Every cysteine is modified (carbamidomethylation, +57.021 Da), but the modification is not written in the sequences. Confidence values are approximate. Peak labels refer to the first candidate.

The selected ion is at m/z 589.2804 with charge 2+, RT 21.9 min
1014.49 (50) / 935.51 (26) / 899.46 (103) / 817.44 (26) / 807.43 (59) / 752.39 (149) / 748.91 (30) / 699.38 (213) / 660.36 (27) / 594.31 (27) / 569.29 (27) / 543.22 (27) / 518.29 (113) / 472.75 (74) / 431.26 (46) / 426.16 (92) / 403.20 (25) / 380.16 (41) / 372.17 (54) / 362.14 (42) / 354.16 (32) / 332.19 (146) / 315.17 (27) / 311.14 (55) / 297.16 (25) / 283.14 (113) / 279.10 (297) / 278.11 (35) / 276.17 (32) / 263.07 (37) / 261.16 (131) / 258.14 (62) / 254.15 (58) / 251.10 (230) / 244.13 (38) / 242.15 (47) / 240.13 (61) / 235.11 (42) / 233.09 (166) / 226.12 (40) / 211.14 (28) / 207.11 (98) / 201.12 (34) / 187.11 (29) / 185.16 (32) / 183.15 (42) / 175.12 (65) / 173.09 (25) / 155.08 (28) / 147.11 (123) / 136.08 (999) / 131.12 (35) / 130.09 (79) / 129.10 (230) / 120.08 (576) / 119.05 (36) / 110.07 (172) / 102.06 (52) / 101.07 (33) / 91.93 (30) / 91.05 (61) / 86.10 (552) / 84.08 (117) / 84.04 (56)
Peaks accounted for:
ion	m/z
y1	147.11
y2	261.16
y3	332.19
y4	431.26
y5	518.29
y7	752.39
y8	899.46
y9	1014.49
b2	279.10
b3	426.16
y1-H2O	129.10
y1-NH3	130.09
y2-NH3	244.13
y3-NH3	315.17
a2	251.10
internal SV	187.11
internal YA-CO	207.11
internal YA	235.11
internal ASV-H2O	240.13
internal ASV	258.14
internal FY-CO	283.14
internal FY	311.14
imm K-NH3	84.08
imm F	120.08
imm Y	136.08
Candidate sequences:
#1 YN(deam)FYASVANK [0.99]
Calculated mass: 1176.5451 Da
Precursor error: +0.9 ppm
Backbone bonds with an ion: 8 of 9
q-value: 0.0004
From protein: Rubrerythrin (Cthe_0860, A3DDR5)
Taxon: Acetivibrio thermocellus
Precursor neutral mass: 1176.546 Da

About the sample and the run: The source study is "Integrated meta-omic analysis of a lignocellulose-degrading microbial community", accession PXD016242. Sample conditions: organism: SEM1b microbial consortium (Ruminiclostridium thermocellum, Coprothermobacter proteolyticus, Methanothermobacter thermautotrophicus and others); material: cells from culture; medium: spruce cellulose medium; time: 13 h. enzyme=trypsin. Mass spectrometer Q Exactive, fragmentation HCD.